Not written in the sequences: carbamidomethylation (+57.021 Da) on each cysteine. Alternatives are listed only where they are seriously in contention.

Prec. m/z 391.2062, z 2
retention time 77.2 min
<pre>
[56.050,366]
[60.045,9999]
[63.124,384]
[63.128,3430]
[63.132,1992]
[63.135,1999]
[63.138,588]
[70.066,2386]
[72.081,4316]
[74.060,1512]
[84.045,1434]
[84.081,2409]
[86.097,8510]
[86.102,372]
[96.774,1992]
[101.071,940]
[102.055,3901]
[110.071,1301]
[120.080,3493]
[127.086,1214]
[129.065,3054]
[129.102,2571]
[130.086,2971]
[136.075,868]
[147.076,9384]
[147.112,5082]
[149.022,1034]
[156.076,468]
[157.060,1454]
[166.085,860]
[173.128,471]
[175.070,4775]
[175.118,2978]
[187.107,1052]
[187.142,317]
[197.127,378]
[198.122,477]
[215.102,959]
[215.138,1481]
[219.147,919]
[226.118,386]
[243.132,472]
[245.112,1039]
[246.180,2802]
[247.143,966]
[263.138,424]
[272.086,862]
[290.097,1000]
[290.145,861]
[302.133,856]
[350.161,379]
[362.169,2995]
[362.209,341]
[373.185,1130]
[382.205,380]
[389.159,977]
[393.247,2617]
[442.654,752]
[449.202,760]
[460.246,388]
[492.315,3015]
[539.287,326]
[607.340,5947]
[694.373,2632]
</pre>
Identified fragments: y1 +K = 147.112 | y2 +V = 246.180 | y3 +F = 393.247 | y4 +V = 492.315 | y5 +D = 607.340 | y6 +S = 694.373 | b2 +SS = 175.070 | b3 +D = 290.097 | y1-H2O = 129.102 | y1-NH3 = 130.086 | b2-H2O = 157.060 | b3-H2O = 272.086 | a1 = 60.045 | a2 = 147.076 | int. DV-CO = 187.107 | int. DV = 215.102 | int. VF-CO = 219.147 | int. VF = 247.143 | int. SDV = 302.133 | int. DVF = 362.169 | int. SDVF = 449.202 | immonium V = 72.081 | immonium K-NH3 = 84.081 | immonium F = 120.080
Assignment: SSDVFVK
Match probability: 99%
Lower-ranked matches: none found
Modified residues: none | Molecular formula: C35H56N8O12 | Theoretical neutral mass: 780.4018 Da | Precursor error: -5.0 ppm | Share of listed intensity explained: 58% | Residues whose order the peaks leave open: none

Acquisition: The digest was prepared with trypsin. Instrument: Q Exactive (fragmentation by HCD).